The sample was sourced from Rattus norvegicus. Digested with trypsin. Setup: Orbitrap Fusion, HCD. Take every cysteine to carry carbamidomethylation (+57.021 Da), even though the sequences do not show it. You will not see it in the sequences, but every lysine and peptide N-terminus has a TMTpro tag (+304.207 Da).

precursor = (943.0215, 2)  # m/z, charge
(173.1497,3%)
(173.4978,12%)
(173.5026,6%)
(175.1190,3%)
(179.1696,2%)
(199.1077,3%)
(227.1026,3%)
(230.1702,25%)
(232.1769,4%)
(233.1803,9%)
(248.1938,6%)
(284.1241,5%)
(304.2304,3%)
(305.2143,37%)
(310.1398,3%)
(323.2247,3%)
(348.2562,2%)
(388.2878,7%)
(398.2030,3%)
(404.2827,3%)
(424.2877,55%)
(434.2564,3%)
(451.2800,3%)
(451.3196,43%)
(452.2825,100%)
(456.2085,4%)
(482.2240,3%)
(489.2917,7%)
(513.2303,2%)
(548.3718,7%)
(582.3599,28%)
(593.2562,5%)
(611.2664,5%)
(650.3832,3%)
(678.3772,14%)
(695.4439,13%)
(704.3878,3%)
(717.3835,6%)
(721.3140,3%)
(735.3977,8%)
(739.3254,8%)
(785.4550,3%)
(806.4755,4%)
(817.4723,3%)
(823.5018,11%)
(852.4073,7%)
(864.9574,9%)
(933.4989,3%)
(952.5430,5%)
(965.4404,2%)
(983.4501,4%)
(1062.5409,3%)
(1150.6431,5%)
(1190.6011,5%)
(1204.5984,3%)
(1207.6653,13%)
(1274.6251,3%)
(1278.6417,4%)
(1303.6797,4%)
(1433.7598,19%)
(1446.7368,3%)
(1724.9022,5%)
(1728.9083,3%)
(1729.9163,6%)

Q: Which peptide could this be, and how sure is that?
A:
- FPEGPTEQLMK (confident)

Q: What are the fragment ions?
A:
m/z 199.1077: int. PT
m/z 227.1026: int. PE
m/z 284.1241: int. PEG
m/z 305.2143: whole tag
m/z 424.2877: a1
m/z 451.3196: y1
m/z 452.2825: b1
m/z 456.2085: int. PTEQ
m/z 482.2240: int. PEGPT
m/z 582.3599: y2
m/z 611.2664: int. PEGPTE
m/z 650.3832: a3
m/z 678.3772: b3
m/z 695.4439: y3
m/z 717.3835: y10++
m/z 735.3977: b4
m/z 806.4755: y4-NH3
m/z 823.5018: y4
m/z 933.4989: b6
m/z 952.5430: y5
m/z 1062.5409: b7
m/z 1150.6431: y7
m/z 1190.6011: b8
m/z 1207.6653: y8
m/z 1303.6797: b9
m/z 1433.7598: y10

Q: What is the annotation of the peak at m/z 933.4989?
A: m/z 933.4989: b6, the first 6 residues (FPEGPT), charge 1+.

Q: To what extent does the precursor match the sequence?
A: The error is -1.5 ppm relative to the theoretical m/z of 943.0229.